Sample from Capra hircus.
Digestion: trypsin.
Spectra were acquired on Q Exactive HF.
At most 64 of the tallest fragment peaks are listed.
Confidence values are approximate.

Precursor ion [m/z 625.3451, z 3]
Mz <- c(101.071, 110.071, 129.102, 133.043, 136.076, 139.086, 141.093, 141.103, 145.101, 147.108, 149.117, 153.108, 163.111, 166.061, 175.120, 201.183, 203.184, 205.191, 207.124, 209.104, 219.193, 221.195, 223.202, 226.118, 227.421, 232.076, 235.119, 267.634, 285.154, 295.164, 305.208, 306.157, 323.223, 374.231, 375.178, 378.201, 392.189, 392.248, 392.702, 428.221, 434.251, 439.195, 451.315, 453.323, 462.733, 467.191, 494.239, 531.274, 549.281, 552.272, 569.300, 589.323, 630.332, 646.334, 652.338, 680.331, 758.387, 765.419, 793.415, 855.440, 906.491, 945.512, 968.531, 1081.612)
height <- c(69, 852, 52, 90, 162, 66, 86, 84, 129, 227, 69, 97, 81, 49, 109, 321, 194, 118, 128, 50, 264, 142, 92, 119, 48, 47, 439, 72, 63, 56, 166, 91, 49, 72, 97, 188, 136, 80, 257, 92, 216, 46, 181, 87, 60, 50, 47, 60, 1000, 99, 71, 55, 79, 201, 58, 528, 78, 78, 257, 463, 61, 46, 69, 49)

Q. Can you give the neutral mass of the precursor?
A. The neutral mass is 1873.013 Da, from (m/z − 1.00728) × 3.

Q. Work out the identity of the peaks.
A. b3 at 680.331, y7 at 855.440, b4 at 793.415, y1 at 175.120, b2 at 552.272, y7++ at 428.221, Imm-C(cam) at 133.043, b1 at 392.248, y5 at 630.332, a4 at 765.419, y6 at 758.387, Imm-Q at 101.071, y8 at 968.531, b5 at 906.491, a3 at 652.338, y9 at 1081.612

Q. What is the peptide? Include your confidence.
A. {"[iTRAQ8plex]-SC[Carbamidomethyl]QIIIPQNQVNR": "high, 99%"}

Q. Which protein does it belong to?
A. Rab GDP dissociation inhibitor (A0A8C2XW53), residues 340 to 352 (shared; other genes: 7).

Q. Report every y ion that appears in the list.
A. y1, y5, y6, y7, y8 and y9.

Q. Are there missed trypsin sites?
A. No missed cleavages.